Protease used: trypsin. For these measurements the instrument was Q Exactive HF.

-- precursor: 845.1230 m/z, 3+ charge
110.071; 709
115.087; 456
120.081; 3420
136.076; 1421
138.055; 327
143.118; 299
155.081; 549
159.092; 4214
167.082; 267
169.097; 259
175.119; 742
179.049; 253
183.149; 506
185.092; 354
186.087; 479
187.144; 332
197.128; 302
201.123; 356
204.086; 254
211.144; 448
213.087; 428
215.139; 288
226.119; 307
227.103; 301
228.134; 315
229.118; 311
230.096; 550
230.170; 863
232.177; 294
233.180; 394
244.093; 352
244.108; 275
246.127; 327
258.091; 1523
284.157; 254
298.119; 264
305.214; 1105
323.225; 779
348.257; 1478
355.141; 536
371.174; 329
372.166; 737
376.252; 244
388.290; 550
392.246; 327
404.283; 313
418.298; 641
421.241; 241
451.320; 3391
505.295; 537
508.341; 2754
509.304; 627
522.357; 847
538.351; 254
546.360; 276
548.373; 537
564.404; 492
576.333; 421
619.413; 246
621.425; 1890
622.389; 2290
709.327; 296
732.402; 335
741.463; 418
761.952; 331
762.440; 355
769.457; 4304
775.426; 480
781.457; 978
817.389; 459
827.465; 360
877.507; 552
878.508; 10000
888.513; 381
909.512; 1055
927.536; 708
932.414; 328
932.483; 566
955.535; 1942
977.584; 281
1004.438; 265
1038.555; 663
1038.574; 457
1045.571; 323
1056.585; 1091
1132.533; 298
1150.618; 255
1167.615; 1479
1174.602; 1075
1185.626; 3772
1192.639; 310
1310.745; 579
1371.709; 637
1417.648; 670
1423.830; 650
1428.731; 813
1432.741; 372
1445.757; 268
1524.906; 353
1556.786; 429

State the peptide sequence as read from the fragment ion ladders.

The precursor at m/z 845.1230 with charge 3+ has a neutral mass of 2532.347 Da.

Starting from water plus a proton (19.018), the y series reads from the C-terminus:
y1 451.320: +432.302 = K(+304.21)
y2 508.341: +57.021 = G
y3 621.425: +113.084 = L/I
y4 781.457: +160.032 = C(+57.02)
y5 878.508: +97.051 = P
y6 977.584: +99.076 = V
Gap between the last y ion and the whole peptide (MH+): 1555.77 = an unassigned stretch

b fragments, read from the N-terminus, starting with one proton (1.007):
b2 509.304: +508.297 = a gap that fits F + G, after taking off the terminal +304.21 (order open)
b3 622.389: +113.085 = L/I
b4 769.457: +147.068 = F
b5 955.535: +186.078 = W
b6 1056.585: +101.050 = T
b7 1185.626: +129.041 = E
b8 1371.709: +186.083 = W
b9 1428.731: +57.022 = G
b10 1556.786: +128.055 = Q

Partial sequence: [508.297]LFWTEWGQVPC(cam)LGK(tmtpro). I and L are not distinguished.

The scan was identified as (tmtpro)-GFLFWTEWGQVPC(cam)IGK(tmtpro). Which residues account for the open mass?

(tmtpro)-GF weighs 508.297, for the gap of 508.297.
Peptide mass: 2532.348 Da (calculated).

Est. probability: 99%
Fragment matches:
120.081 imm. F
159.092 imm. W
186.087 GQ internal
197.128 VP internal
228.134 QV internal
230.096 PC(cam)-CO internal
244.108 WG internal
258.091 PC(cam) internal
305.214 tag ion
371.174 PC(cam)I internal
372.166 WGQ internal
451.320 y1
508.341 y2
509.304 b2
621.425 y3
622.389 b3
741.463 a4
769.457 b4
781.457 y4
878.508 y5
927.536 a5
955.535 b5
977.584 y6
1038.574 b6-H2O
1056.585 b6
1167.615 b7-H2O
1185.626 b7
1371.709 b8
1428.731 b9
1556.786 b10